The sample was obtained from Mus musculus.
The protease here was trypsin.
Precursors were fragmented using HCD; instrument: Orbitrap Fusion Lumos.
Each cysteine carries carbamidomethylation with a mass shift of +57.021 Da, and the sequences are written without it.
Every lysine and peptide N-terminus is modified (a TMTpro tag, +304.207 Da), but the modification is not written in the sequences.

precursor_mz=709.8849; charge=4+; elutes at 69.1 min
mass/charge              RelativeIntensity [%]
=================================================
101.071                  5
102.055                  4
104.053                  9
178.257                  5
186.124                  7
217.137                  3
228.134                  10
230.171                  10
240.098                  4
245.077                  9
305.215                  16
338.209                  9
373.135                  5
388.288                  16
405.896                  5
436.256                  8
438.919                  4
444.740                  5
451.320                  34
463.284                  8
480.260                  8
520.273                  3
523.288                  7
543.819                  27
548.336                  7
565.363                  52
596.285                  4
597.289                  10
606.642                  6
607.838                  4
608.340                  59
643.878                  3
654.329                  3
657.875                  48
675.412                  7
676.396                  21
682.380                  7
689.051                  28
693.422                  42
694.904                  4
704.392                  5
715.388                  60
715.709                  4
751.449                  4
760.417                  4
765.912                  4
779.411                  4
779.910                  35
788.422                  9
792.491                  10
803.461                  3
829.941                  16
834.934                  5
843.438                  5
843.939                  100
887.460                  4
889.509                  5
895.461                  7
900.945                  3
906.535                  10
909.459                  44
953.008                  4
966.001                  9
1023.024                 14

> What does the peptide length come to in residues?
16 residues.

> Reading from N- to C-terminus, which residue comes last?
Residue: lysine (K).

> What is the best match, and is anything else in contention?
1) MSMKEVDEQMLNVQNK (confidence 99%)

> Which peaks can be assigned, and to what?
843.94 (b9++), 715.39 (b7++), 608.34 (b5++), 565.36 (y2+), 657.88 (b6++), 909.46 (b10++), 693.42 (y3+), 779.91 (b8++), 451.32 (y1+), 543.82 (b4++), 676.40 (y3-NH3+), 305.22 (tag ion), 1023.02 (b12++), 906.54 (y5+), 792.49 (y4+), 228.13 (int. LN), 966.00 (b11++), 245.08 (int. DE), 104.05 (imm M), 436.26 (b1+), 675.41 (y3-H2O+), 523.29 (b2+), 548.34 (y2-NH3+), 101.07 (imm Q), 834.93 (b9-H2O++), 889.51 (y5-NH3+), 373.14 (int. DEQ), 102.06 (imm E), 654.33 (b3+), 900.95 (b10-NH3++)

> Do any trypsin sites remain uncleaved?
1, after K4.

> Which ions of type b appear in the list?
b1, b2, b3, b4, b5, b6, b7, b8, b9, b10, b11 and b12.

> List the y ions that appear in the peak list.
y1, y2, y3, y4 and y5.

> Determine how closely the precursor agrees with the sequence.
Against the calculated m/z of 709.8851, the error is -0.3 ppm.